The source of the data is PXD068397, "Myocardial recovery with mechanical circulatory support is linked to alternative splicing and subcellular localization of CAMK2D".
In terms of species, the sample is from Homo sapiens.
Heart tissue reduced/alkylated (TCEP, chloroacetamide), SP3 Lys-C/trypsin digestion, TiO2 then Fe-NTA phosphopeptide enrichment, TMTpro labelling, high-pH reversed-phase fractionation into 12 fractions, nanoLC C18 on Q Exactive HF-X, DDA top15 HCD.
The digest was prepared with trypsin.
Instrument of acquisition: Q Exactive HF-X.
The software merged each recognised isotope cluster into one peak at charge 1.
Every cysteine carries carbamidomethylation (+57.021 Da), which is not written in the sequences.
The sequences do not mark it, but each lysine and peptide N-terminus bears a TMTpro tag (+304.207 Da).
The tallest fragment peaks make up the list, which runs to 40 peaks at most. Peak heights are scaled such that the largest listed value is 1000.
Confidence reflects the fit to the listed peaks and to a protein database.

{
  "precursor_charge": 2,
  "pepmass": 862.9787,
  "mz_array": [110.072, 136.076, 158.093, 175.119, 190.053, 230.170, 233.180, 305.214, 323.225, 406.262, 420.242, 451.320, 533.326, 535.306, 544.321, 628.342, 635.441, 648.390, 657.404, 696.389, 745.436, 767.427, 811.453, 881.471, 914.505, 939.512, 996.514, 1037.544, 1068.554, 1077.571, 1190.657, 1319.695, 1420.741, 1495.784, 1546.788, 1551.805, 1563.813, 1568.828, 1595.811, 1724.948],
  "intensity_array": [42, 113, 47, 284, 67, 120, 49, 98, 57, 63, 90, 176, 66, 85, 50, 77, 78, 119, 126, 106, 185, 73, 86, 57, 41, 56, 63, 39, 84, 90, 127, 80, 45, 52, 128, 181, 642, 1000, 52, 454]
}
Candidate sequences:
* TELYQELGLQAR 99%
PTMs: only the fixed ones
Theoretical neutral mass: 1723.9429 Da
Precursor mass error: -0.1 ppm
Share of listed intensity explained: 37%
From protein: Magnesium transporter MRS2 homolog, mitochondrial (MRS2, Q9HD23)
Protein's organism: Homo sapiens
Observed mass: 1723.943 Da
Order taken from the database: G8-A11
Matched peaks: 175.119 [y1], 544.321 [y5], 657.404 [y6], 914.505 [y8], 1077.571 [y9], 1190.657 [y10], 1319.695 [y11], 406.262 [b1], 535.306 [b2], 648.390 [b3], 811.453 [b4], 939.512 [b5], 1068.554 [b6], 158.093 [y1-NH3], 1724.948 [parent], 136.076 [immonium Y], 305.214 [tag ion]